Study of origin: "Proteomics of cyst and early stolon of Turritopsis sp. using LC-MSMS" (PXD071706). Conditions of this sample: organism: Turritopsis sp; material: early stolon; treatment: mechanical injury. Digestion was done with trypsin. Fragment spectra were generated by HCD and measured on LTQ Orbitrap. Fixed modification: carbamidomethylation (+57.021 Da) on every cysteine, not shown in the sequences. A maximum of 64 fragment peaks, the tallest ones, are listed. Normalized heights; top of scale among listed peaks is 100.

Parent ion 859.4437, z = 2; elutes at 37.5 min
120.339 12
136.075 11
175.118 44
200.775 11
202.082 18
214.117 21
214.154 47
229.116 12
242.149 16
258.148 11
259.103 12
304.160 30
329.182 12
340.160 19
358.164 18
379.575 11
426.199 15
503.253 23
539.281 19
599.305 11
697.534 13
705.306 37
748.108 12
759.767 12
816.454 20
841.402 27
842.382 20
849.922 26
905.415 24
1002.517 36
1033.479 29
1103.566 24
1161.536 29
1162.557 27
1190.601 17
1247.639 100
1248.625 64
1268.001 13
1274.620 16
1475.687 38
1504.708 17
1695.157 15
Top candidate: VNSGIGSTADLTQVEAR, strong
PTMs: none; Calculated monoisotopic mass: 1716.8642 Da; Mass error: +5.0 ppm; Share of listed intensity explained: 21%; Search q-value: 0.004; Observed mass: 1716.873 Da
What each peak is: y1+ = 175.118; y7+ = 816.454; y9+ = 1002.517; y10+ = 1103.566; y11+ = 1190.601; b2+ = 214.117; b4-H2O+ = 340.160; int NSG = 259.103; int TQV = 329.182